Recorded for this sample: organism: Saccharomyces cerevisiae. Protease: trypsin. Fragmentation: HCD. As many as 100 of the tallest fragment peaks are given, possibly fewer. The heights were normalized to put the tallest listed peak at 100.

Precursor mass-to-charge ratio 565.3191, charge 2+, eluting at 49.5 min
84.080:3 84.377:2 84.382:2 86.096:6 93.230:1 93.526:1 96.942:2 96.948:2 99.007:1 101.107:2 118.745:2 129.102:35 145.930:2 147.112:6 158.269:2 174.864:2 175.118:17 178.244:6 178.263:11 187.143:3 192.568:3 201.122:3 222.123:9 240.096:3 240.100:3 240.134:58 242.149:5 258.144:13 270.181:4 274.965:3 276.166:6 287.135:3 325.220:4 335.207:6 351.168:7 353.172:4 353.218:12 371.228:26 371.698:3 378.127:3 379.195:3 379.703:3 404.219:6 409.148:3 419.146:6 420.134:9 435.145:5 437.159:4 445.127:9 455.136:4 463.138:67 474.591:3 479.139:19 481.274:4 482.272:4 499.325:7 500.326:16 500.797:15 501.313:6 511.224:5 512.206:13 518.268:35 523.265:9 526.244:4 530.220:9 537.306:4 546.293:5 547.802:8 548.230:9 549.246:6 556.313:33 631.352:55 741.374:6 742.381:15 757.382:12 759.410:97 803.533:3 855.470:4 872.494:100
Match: EKIQLNQTR
How sure: 0.99
Modifications: none
Precursor mass error: -1.3 ppm
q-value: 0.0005
Stretches of unproven order: none
Explained peaks:
ion	m/z
imm K-NH3	84.080
imm L/I	86.096
imm K	101.107
y1	175.118
b2-H2O	240.134
int(IQ)	242.149
b2	258.144
y2	276.166
b3-H2O	353.218
b3	371.228
y6-NH3(2+)	371.698
y3	404.219
b4-H2O	481.274
y8(2+)	500.797
y4	518.268
parent-H2O(2+)	556.313
y5	631.352
y6-NH3	742.381
y6	759.410
y7-NH3	855.470
y7	872.494